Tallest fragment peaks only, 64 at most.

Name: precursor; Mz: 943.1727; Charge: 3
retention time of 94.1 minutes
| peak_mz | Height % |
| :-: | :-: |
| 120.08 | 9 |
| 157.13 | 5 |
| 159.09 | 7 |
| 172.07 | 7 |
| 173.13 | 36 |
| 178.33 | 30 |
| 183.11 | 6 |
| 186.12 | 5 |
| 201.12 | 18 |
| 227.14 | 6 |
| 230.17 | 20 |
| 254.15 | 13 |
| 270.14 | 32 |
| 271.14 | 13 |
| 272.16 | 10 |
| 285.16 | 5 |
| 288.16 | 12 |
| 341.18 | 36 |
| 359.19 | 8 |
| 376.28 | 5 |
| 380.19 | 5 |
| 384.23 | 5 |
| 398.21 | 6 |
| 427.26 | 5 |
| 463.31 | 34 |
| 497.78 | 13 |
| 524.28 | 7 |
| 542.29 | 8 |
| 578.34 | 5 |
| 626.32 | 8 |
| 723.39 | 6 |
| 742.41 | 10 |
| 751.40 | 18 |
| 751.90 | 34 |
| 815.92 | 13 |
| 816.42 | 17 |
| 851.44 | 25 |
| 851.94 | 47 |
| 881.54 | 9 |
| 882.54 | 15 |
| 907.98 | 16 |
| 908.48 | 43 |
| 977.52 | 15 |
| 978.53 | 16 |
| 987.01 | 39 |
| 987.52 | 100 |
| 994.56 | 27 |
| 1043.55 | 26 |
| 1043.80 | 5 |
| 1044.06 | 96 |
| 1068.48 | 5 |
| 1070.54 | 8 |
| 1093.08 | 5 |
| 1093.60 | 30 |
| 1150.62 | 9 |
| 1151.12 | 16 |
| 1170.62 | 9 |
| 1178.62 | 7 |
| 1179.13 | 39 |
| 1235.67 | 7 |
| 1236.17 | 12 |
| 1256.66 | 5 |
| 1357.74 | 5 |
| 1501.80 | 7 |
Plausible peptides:
- SLSALGNVISALAEGSTYVPYRDSK(+229.16), probability 0.99
Molecular formula: C122[13C]4H204N31[15N]O41
Error: -0.1 ppm
Backbone bonds with an ion: 15 of 24
Fragment ions: 376.28 y1; 463.31 y2; 578.34 y3; 994.56 y6; 497.78 y6 2+; 1357.74 y9; 1501.80 y11; 751.40 y11 2+; 815.92 y12 2+; 851.44 y13 2+; 907.98 y14 2+; 987.01 y16 2+; 1043.55 y17 2+; 1178.62 y20 2+; 201.12 b2; 288.16 b3; 359.19 b4; 742.41 b8; 977.52 y6-NH3; 183.11 b2-H2O; 270.14 b3-H2O; 341.18 b4-H2O; 626.32 b7-NH3; 173.13 a2; 254.15 LSA-H2O internal; 271.14 GNV internal; 272.16 LSA internal; 285.16 LGN internal; 230.17 intact tag; 816.42 y12 2+ M+1; 851.94 y13 2+ M+1; 978.53 y6-NH3 M+1

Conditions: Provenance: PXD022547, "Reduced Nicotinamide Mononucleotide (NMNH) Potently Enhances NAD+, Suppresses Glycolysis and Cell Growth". Biological source: Homo sapiens. Experimental condition: material: cultured cells. Proteolytic enzyme: trypsin. Peptides were fragmented with HCD and the spectra were recorded on Orbitrap Fusion Lumos.